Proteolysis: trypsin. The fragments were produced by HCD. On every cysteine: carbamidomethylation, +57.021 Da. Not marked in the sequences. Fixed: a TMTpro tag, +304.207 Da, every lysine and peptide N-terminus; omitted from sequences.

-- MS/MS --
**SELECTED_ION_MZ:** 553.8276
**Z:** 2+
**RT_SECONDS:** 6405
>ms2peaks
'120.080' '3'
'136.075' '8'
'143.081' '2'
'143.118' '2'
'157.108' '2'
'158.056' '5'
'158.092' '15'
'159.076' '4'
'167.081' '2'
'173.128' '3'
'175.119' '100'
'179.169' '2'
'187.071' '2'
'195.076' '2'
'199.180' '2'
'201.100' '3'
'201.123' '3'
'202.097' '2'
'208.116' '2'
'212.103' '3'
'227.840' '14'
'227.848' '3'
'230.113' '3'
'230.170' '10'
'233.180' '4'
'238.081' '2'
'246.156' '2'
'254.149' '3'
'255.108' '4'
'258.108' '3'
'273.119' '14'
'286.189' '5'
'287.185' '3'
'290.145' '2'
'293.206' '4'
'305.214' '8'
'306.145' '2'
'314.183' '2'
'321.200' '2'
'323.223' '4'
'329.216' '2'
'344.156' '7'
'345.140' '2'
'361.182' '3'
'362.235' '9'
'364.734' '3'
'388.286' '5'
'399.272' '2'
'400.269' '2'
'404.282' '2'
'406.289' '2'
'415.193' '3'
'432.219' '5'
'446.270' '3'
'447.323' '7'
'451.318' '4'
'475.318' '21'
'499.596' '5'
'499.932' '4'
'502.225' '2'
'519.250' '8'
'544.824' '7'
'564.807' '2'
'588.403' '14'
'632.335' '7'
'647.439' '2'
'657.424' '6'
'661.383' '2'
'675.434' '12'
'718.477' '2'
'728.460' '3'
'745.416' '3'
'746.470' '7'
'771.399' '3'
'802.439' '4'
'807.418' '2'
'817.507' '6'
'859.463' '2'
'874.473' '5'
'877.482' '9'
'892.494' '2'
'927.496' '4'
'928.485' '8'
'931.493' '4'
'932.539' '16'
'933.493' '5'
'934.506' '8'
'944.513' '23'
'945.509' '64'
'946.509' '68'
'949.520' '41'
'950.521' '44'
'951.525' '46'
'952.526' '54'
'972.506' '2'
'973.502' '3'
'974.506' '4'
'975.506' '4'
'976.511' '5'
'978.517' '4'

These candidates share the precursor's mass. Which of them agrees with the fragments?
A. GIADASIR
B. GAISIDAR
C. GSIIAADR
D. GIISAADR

D (GIISAADR). Matched ions (b and y): 8 for A, 7 for B, 10 for C and 14 for D.

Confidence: 99%
Ions assigned:
157.11  y1-H2O+
158.09  y1-NH3+
175.12  y1+
212.10  int. SAA-H2O
230.11  int. SAA
258.11  int. AAD
273.12  y2-NH3+
290.15  y2+
305.21  cleaved tag
344.16  y3-NH3+
345.14  int. SAAD
361.18  y3+
362.24  b1+
415.19  y4-NH3+
432.22  y4+
447.32  a2+
475.32  b2+
502.23  y5-NH3+
519.25  y5+
544.82  precursor-H2O++
588.40  b3+
632.34  y6+
647.44  a4+
657.42  b4-H2O+
675.43  b4+
718.48  a5+
728.46  b5-H2O+
745.42  y7+
746.47  b5+
817.51  b6+
932.54  b7+